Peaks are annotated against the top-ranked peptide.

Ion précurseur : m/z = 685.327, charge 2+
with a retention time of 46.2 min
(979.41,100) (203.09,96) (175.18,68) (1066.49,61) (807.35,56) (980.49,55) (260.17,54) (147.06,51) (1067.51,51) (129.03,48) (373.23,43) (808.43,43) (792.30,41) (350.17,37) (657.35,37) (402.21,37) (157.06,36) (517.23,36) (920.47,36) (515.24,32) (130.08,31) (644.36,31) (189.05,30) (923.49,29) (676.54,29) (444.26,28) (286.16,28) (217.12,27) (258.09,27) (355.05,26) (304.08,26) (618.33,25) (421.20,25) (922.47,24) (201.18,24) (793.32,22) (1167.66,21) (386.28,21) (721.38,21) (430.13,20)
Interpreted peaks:
m/z 147.06: y1
m/z 260.17: y2
m/z 373.23: y3
m/z 444.26: y4
m/z 515.24: y5
m/z 644.36: y6
m/z 807.35: y7
m/z 922.47: y8
m/z 979.41: y9
m/z 1066.49: y10
m/z 1167.66: y11
m/z 203.09: b2
m/z 304.08: b3
m/z 129.03: y1-18
m/z 286.16: b3-18
m/z 430.13: b5-18
m/z 676.54: parent-18^2
m/z 980.49: y9 M+1
m/z 1067.51: y10 M+1
Proposed peptide: SDTSGDYEAALLK - firm
Mods: none
Monoisotopic mass: 1368.6409 Da
Explained intensity: 56%
Cleavages seen: 11 of 12
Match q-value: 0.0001
Precursor neutral mass: 1368.639 Da
Order not fixed by the main ion series: S1-D2

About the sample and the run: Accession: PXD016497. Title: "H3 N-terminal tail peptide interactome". The sample is from Xenopus laevis. Conditions of this sample: material: egg extract; extract: biotinylated H3.3 N-terminal tail peptide pull-down, streptavidin beads. Proteolytic enzyme: trypsin. Setup: Orbitrap Fusion, HCD. Low-resolution MS/MS; allow 0.5 m/z on fragment masses.